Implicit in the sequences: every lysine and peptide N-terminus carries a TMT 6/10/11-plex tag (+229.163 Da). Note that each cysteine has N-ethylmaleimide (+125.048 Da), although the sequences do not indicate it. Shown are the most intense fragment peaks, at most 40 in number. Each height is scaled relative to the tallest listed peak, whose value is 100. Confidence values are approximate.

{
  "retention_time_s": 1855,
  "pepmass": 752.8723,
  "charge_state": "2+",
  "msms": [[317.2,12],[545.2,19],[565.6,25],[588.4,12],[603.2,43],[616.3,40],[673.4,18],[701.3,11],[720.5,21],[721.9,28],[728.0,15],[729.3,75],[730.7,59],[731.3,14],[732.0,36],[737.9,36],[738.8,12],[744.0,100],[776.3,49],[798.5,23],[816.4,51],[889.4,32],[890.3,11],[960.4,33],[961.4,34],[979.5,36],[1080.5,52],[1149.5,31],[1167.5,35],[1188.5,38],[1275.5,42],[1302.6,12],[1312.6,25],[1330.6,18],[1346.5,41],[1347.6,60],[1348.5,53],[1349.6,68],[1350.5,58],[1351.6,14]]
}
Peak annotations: 317.2 = b1, 545.2 = b2, 588.4 = a3, 616.3 = b3, 701.3 = a4, 729.3 = b4, 744.0 = parent-H2O 2+, 776.3 = y6, 798.5 = b5-H2O, 816.4 = b5, 889.4 = y7, 890.3 = y7 iso1, 960.4 = y8, 961.4 = b6-H2O, 979.5 = b6, 1080.5 = b7, 1149.5 = b8-H2O, 1167.5 = b8, 1188.5 = y9, 1302.6 = a9, 1312.6 = b9-H2O, 1330.6 = b9
Candidate peptides:
1. SCAISYTSYR (0.99)
Calculated mass: 1503.7231 Da
Mass error: +4.6 ppm
Bonds covered: 9 of 9
From protein: Lanosterol synthase (Lss, Q8BLN5)
Residues: 700-709
Species: Mus musculus
Observed mass: 1503.730 Da

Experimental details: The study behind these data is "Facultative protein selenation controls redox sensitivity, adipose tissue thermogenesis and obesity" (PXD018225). The biological material was derived from Mus musculus. Digestion of the proteins employed trypsin. How were the spectra acquired? On LTQ Orbitrap Velos, using CID. Fragment masses are of low resolution, good to about 0.5 m/z.